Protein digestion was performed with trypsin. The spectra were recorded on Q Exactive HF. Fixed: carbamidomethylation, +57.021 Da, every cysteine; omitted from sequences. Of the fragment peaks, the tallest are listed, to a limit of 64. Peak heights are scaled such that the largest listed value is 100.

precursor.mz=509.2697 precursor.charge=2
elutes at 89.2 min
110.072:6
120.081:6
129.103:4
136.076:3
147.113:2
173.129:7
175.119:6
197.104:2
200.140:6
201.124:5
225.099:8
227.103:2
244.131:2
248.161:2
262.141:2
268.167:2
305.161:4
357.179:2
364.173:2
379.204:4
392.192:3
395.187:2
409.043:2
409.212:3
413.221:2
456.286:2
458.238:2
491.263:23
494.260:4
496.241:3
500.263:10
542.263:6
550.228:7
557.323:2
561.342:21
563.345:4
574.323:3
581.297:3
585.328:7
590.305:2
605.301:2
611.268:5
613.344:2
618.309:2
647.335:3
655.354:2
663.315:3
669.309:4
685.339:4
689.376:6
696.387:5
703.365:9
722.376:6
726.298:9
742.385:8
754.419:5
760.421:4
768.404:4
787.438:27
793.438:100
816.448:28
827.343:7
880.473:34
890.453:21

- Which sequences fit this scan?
  - HSPGFFGLR | probable

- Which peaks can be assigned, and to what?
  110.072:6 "H immonium"
120.081:6 "F immonium"
129.103:4 "unknown"
136.076:3 "unknown"
147.113:2 "unknown"
173.129:7 "unknown"
175.119:6 "y1"
197.104:2 "a2"
200.140:6 "unknown"
201.124:5 "unknown"
225.099:8 "b2"
227.103:2 "unknown"
244.131:2 "unknown"
248.161:2 "unknown"
262.141:2 "unknown"
268.167:2 "unknown"
305.161:4 "unknown"
357.179:2 "unknown"
364.173:2 "unknown"
379.204:4 "unknown"
392.192:3 "unknown"
395.187:2 "unknown"
409.043:2 "unknown"
409.212:3 "unknown"
413.221:2 "unknown"
456.286:2 "unknown"
458.238:2 "unknown"
491.263:23 "unknown"
494.260:4 "unknown"
496.241:3 "unknown"
500.263:10 "precursor-H2O 2+"
542.263:6 "unknown"
550.228:7 "unknown"
557.323:2 "unknown"
561.342:21 "unknown"
563.345:4 "unknown"
574.323:3 "unknown"
581.297:3 "unknown"
585.328:7 "unknown"
590.305:2 "unknown"
605.301:2 "unknown"
611.268:5 "unknown"
613.344:2 "unknown"
618.309:2 "unknown"
647.335:3 "unknown"
655.354:2 "unknown"
663.315:3 "unknown"
669.309:4 "unknown"
685.339:4 "unknown"
689.376:6 "unknown"
696.387:5 "y6"
703.365:9 "unknown"
722.376:6 "unknown"
726.298:9 "unknown"
742.385:8 "unknown"
754.419:5 "unknown"
760.421:4 "unknown"
768.404:4 "unknown"
787.438:27 "unknown"
793.438:100 "y7"
816.448:28 "unknown"
827.343:7 "unknown"
880.473:34 "y8"
890.453:21 "unknown"